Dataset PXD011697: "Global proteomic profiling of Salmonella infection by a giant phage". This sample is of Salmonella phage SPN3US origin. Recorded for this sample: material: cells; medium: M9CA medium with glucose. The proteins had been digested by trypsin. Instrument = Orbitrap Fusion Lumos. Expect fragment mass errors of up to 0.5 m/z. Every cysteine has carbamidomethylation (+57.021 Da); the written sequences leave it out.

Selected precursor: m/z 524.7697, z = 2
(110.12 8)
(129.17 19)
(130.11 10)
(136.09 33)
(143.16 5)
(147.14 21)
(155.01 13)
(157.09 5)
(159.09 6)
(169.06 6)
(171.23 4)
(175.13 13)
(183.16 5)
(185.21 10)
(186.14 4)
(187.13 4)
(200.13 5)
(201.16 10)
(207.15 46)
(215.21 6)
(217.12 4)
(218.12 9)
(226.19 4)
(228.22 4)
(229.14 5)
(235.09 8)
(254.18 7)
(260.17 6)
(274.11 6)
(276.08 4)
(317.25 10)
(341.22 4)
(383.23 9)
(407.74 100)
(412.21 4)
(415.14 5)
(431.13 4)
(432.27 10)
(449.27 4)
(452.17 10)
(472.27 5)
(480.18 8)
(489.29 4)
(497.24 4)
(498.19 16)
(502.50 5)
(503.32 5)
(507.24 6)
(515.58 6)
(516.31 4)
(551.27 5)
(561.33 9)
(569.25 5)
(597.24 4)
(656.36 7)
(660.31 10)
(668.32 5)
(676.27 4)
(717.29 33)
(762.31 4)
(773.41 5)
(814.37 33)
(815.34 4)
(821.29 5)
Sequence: AYPGVEDVAK (prob. 99%)
Elemental formula: C47H73N11O16; Monoisotopic mass: 1047.5237 Da; Precursor error: +1.1 ppm; Backbone bonds with an ion: 8 of 9; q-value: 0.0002; Protein match: Uncharacterized protein (SPN3US_0037, G5DED0); Position in protein: 29-38; Protein's organism: Salmonella phage; Neutral mass: 1047.525 Da; Residues whose order the peaks leave open: A1-Y2
Interpreted peaks:
ion	m/z
y8++	407.74
a2	207.15
y7	717.29
y8	814.37
Y immonium	136.09
y1	147.14
y1-H2O	129.17
y2-NH3	201.16
y6	660.31
y4	432.27
y3	317.25
y5	561.33
y2	218.12
y9-H2O++	480.18
b2	235.09
y2-H2O	200.13
b2-H2O	217.12
y8 isotope	815.34